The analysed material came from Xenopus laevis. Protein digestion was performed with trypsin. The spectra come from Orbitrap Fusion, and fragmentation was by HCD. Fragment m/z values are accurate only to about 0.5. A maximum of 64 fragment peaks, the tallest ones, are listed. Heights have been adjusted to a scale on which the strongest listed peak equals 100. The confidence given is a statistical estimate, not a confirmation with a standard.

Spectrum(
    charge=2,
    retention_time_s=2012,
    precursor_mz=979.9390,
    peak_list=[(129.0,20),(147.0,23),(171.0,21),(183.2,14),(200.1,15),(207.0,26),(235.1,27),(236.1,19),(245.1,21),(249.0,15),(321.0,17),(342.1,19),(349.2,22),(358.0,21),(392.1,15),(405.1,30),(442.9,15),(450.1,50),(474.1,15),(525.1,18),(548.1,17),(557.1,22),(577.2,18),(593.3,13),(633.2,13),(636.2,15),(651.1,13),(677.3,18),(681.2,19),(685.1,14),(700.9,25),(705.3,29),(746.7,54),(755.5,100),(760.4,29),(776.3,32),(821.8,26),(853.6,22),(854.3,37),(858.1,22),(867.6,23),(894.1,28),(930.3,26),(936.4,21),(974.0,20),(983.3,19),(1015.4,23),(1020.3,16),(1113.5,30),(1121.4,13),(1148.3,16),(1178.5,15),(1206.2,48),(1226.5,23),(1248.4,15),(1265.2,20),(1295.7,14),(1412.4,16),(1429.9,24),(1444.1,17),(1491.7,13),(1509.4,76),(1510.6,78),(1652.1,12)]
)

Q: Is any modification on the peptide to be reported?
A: No, nothing to report.

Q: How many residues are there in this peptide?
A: Length: 18 residues.

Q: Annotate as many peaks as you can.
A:
- 129.0: y1-H2O+
- 147.0: y1+
- 207.0: a2+
- 235.1: b2+
- 321.0: y3+ or a3+
- 349.2: b3+
- 450.1: b4+
- 577.2: y5+
- 633.2: y12++
- 677.3: b6-NH3+
- 705.3: y6+
- 755.5: y14++
- 776.3: y7+
- 1020.3: y9+
- 1121.4: y10+
- 1178.5: y11+
- 1510.6: b14+

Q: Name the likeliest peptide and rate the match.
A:
1) AYNTPFSGTEDAQQQSSK: 99%